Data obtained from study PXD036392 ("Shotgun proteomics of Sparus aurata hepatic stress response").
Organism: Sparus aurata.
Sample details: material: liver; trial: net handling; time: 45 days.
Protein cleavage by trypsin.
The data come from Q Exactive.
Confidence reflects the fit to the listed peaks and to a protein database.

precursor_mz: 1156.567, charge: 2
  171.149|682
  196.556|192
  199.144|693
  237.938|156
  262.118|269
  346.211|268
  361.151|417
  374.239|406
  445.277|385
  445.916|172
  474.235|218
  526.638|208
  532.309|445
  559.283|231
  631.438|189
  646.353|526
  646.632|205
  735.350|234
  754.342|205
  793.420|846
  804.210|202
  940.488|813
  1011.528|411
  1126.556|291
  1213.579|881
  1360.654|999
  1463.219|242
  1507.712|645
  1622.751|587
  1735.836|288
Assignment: VVFSGSLDFFSDAFFNSAVQK [0.99]
Theoretical neutral mass: 2311.1161 Da; Intensity explained: 79%; Cleavages seen: 15 of 20; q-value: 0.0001; Residues whose order the peaks leave open: S4-S6, V19-K21
Annotation: [(374.239, "y3+"), (445.277, "y4+"), (532.309, "y5+"), (646.353, "y6+"), (793.420, "y7+"), (940.488, "y8+"), (1011.528, "y9+"), (1126.556, "y10+"), (1213.579, "y11+"), (1360.654, "y12+"), (1507.712, "y13+"), (1622.751, "y14+"), (1735.836, "y15+"), (199.144, "b2+"), (346.211, "b3+"), (559.283, "b6-H2O+"), (171.149, "a2+"), (262.118, "int(FN)")]